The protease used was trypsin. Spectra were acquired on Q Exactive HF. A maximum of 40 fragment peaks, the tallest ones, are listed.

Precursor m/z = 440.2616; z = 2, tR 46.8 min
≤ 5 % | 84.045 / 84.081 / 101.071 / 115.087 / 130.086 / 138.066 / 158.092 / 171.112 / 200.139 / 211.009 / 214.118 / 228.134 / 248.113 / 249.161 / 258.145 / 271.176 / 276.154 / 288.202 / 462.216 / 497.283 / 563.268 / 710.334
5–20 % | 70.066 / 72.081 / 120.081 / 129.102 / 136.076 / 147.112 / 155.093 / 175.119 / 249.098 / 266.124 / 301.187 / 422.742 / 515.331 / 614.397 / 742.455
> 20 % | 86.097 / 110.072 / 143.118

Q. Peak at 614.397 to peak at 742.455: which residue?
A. The match is glutamine (Q): gap 128.058, residue mass 128.059.

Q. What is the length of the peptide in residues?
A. It contains 7 residues.

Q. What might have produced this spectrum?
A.
* HQVNLIR [0.99]

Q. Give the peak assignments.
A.
y1 175.119
y2 288.202
y4 515.331
y5 614.397
y6 742.455
b2 266.124
y1-NH3 158.092
y2-NH3 271.176
b2-H2O 248.113
b2-NH3 249.098
int(QV-CO) 200.139
int(VN) 214.118
int(QV) 228.134
imm(V) 72.081
imm(Q-NH3) 84.045
imm(L/I) 86.097
imm(Q) 101.071
imm(H) 110.072